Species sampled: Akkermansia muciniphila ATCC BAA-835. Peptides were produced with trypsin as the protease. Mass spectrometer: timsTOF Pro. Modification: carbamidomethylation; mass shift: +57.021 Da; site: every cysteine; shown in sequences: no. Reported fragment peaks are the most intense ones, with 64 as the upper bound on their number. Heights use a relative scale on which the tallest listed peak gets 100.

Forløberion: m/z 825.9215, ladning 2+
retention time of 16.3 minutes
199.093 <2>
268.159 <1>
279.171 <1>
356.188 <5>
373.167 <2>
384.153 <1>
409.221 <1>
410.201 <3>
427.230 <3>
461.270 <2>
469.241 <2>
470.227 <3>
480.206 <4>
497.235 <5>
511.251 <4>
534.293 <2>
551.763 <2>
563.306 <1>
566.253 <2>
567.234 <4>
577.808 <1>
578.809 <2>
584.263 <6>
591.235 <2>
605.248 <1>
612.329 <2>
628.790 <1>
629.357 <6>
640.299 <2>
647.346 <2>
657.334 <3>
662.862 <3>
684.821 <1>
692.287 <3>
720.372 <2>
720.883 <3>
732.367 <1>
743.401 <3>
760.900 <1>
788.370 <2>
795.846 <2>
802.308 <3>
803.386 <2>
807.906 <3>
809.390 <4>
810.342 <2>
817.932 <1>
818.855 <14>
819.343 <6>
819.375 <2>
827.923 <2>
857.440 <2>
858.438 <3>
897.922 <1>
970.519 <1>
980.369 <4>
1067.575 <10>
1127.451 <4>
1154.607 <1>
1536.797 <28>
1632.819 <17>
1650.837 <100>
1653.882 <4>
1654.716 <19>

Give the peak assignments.
461.270 [y4], 629.357 [y6], 743.401 [y7], 857.440 [y8], 970.519 [y9], 1067.575 [y10], 534.293 [y10++], 1154.607 [y11], 577.808 [y11++], 662.862 [y13++], 720.372 [y14++], 1536.797 [y15], 384.153 [b4], 497.235 [b5], 584.263 [b6], 612.329 [y6-NH3], 480.206 [b5-NH3], 566.253 [b6-H2O], 567.234 [b6-NH3], 469.241 [a5], 1650.837 [parent], 373.167 [internal N[Deamidated]GLS]

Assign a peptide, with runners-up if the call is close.
NPN[Deamidated]GLSPLNNPASNLK
Estimated confidence: firm

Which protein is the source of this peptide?
Glycosyl transferase family 51 (Amuc_2122, B2UPQ3), residues 234 to 249.

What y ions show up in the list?
y4, y6, y7, y8, y9, y10, y11, y13, y14 and y15.

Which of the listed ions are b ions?
b4, b5 and b6.

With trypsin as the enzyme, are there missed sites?
None.